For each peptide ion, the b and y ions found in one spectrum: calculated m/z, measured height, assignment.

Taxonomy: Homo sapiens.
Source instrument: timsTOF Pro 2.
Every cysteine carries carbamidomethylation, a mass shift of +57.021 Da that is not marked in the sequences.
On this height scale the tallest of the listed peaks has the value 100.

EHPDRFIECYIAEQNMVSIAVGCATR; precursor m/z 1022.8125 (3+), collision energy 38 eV
mz 267.109 intens 25 = b2; mz 347.204 intens 85 = y3; mz 507.234 intens 15 = y4; mz 564.256 intens 77 = y5; mz 592.761 intens 51 = b9^2+;
mz 635.290 intens 36 = b5; mz 663.324 intens 100 = y6; mz 674.293 intens 35 = b10^2+; mz 703.848 intens 30 = y13^2+; mz 730.835 intens 14 = b11^2+;
mz 734.361 intens 100 = y7; mz 766.354 intens 26 = b12^2+; mz 768.369 intens 35 = y14^2+; mz 847.445 intens 26 = y8; mz 860.429 intens 42 = y16^2+;
mz 894.904 intens 55 = b14^2+; mz 934.477 intens 37 = y9; mz 951.926 intens 27 = b15^2+; mz 1017.446 intens 57 = b16^2+; mz 1024.485 intens 50 = b8;
mz 1033.546 intens 85 = y10; mz 1066.980 intens 71 = b17^2+; mz 1110.496 intens 30 = b18^2+; mz 1164.586 intens 30 = y11; mz 1167.038 intens 55 = b19^2+;
mz 1202.557 intens 30 = b20^2+; mz 1252.091 intens 13 = b21^2+; mz 1278.629 intens 15 = y12; mz 1280.602 intens 26 = b22^2+; mz 1360.617 intens 49 = b23^2+;
mz 1400.664 intens 13 = y24^2+; mz 1406.688 intens 40 = y13; mz 1460.663 intens 26 = b11; mz 1531.700 intens 12 = b12; mz 1535.730 intens 13 = y14;
mz 1606.768 intens 14 = y15; mz 1660.742 intens 43 = b13

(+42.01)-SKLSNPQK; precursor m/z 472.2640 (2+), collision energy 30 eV
mz 258.145 intens 51 = b2; mz 371.229 intens 85 = b3; mz 372.224 intens 82 = y3; mz 458.261 intens 100 = b4; mz 573.299 intens 47 = y5;
mz 797.415 intens 18 = b7

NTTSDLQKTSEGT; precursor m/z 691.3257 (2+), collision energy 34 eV
mz 404.178 intens 46 = b4; mz 622.304 intens 78 = y6; mz 632.289 intens 72 = b6; mz 863.447 intens 15 = y8; mz 978.474 intens 42 = y9;
mz 989.490 intens 32 = b9; mz 1065.506 intens 17 = y10; mz 1076.522 intens 100 = b10; mz 1166.554 intens 69 = y11

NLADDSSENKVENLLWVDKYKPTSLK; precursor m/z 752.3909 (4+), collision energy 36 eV
mz 260.197 intens 32 = y2; mz 299.171 intens 43 = b3; mz 347.229 intens 99 = y3; mz 482.795 intens 90 = y8^2+; mz 540.308 intens 34 = y9^2+;
mz 545.329 intens 100 = y5; mz 589.843 intens 44 = y10^2+; mz 616.257 intens 35 = b6; mz 651.794 intens 41 = b12^2+; mz 673.424 intens 51 = y6;
mz 682.882 intens 49 = y11^2+; mz 739.424 intens 81 = y12^2+; mz 836.488 intens 15 = y7; mz 852.988 intens 34 = y14^2+; mz 917.509 intens 31 = y15^2+;
mz 946.375 intens 76 = b9; mz 964.583 intens 53 = y8; mz 967.043 intens 43 = y16^2+; mz 1031.091 intens 40 = y17^2+; mz 1079.609 intens 15 = y9;
mz 1086.034 intens 60 = b19^2+; mz 1088.112 intens 15 = y18^2+; mz 1178.678 intens 40 = y10; mz 1297.179 intens 16 = y22^2+; mz 1302.581 intens 29 = b12;
mz 1364.757 intens 94 = y11

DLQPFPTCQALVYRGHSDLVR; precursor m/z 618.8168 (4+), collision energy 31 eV
mz 229.118 intens 44 = b2; mz 357.177 intens 56 = b3; mz 387.271 intens 39 = y3; mz 470.260 intens 63 = y8^2+; mz 551.791 intens 45 = y9^2+;
mz 601.325 intens 49 = y10^2+; mz 657.867 intens 61 = y11^2+; mz 693.386 intens 19 = y12^2+; mz 757.415 intens 10 = y13^2+; mz 783.411 intens 25 = y7;
mz 837.431 intens 39 = y14^2+; mz 887.954 intens 21 = y15^2+; mz 936.481 intens 100 = y16^2+; mz 1010.015 intens 20 = y17^2+

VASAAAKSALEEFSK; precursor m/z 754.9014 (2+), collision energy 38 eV
mz 258.145 intens 51 = b3; mz 329.182 intens 76 = b4; mz 381.213 intens 90 = y3; mz 400.219 intens 36 = b5; mz 471.256 intens 97 = b6;
mz 510.256 intens 17 = y4; mz 599.351 intens 71 = b7; mz 639.298 intens 75 = y5; mz 686.383 intens 17 = b8; mz 752.383 intens 51 = y6;
mz 823.420 intens 36 = y7; mz 870.504 intens 17 = b10; mz 910.452 intens 63 = y8; mz 1038.547 intens 47 = y9; mz 1109.584 intens 49 = y10;
mz 1128.589 intens 19 = b12; mz 1180.621 intens 100 = y11; mz 1275.658 intens 73 = b13; mz 1338.690 intens 39 = y13; mz 1362.690 intens 20 = b14

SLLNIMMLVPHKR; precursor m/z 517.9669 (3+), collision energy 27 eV
mz 269.166 intens 82 = y4^2+; mz 314.207 intens 37 = b3; mz 440.273 intens 61 = y3; mz 440.763 intens 62 = y7^2+; mz 506.283 intens 38 = y8^2+;
mz 537.326 intens 80 = y4; mz 562.825 intens 97 = y9^2+; mz 619.847 intens 100 = y10^2+; mz 625.343 intens 49 = b11^2+; mz 636.394 intens 72 = y5;
mz 676.389 intens 31 = y11^2+; mz 749.478 intens 34 = y6; mz 880.519 intens 30 = y7; mz 1011.559 intens 14 = y8; mz 1124.643 intens 14 = y9

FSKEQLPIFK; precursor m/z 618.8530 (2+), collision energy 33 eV
mz 294.181 intens 38 = y2; mz 363.203 intens 16 = b3; mz 407.265 intens 34 = y3; mz 492.245 intens 31 = b4; mz 504.318 intens 100 = y4;
mz 617.402 intens 34 = y5; mz 620.304 intens 15 = b5; mz 733.388 intens 97 = b6; mz 745.461 intens 32 = y6; mz 874.503 intens 66 = y7;
mz 943.525 intens 62 = b8; mz 1002.598 intens 31 = y8

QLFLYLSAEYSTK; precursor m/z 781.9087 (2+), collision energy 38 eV
mz 242.150 intens 75 = b2; mz 335.193 intens 85 = y3; mz 389.218 intens 100 = b3; mz 498.256 intens 48 = y4; mz 502.302 intens 14 = b4;
mz 627.298 intens 28 = y5; mz 665.366 intens 18 = b5; mz 698.336 intens 72 = y6; mz 778.450 intens 63 = b6; mz 785.368 intens 35 = y7;
mz 898.452 intens 38 = y8; mz 1061.515 intens 72 = y9; mz 1174.599 intens 92 = y10; mz 1321.667 intens 77 = y11

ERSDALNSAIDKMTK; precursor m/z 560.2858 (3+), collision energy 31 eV
mz 403.726 intens 100 = y7^2+; mz 488.210 intens 58 = b4; mz 507.296 intens 27 = y4; mz 559.247 intens 65 = b5; mz 560.805 intens 45 = y10^2+;
mz 622.323 intens 49 = y5; mz 672.331 intens 45 = b6; mz 697.353 intens 10 = y13^2+; mz 735.407 intens 46 = y6; mz 786.374 intens 22 = b7;
mz 806.444 intens 46 = y7; mz 944.443 intens 10 = b9; mz 1007.519 intens 14 = y9; mz 1057.527 intens 13 = b10; mz 1172.554 intens 21 = b11